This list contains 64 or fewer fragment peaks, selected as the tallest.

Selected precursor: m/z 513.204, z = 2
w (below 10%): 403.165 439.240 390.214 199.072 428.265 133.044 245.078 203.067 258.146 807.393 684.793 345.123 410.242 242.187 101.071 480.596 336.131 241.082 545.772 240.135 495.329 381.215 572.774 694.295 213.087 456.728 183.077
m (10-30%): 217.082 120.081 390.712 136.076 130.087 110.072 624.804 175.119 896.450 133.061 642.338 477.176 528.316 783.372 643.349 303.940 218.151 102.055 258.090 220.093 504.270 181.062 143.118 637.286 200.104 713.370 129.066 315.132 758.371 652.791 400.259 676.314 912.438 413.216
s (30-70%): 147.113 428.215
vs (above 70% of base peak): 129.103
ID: AQDFSPC(cam)SN - 90%
Mods: carbamidomethylation on C7
Molecular formula: C41H60N12O17S
Calculated mass: 1024.3920 Da
Matched intensity: 14%
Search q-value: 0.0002
From protein: Mucin-2 (Fcgbp, E9Q9C6)
Protein positions: 2575-2583
Species: Mus musculus
Ion assignments:
133.061,y1+
220.093,y2+
477.176,y4+
200.104,b2+
315.132,b3+
203.067,y2-NH3+
183.077,b2-NH3+
101.071,immonium Q
120.081,immonium F
133.044,immonium C(cam)

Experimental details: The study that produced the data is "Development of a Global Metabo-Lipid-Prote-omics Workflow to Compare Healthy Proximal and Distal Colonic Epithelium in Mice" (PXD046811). The sample was sourced from Mus musculus. Recorded for this sample: genotype: wild type; health: healthy. The proteins underwent trypsin digestion. Instrument = Q Exactive HF-X; fragmentation = HCD.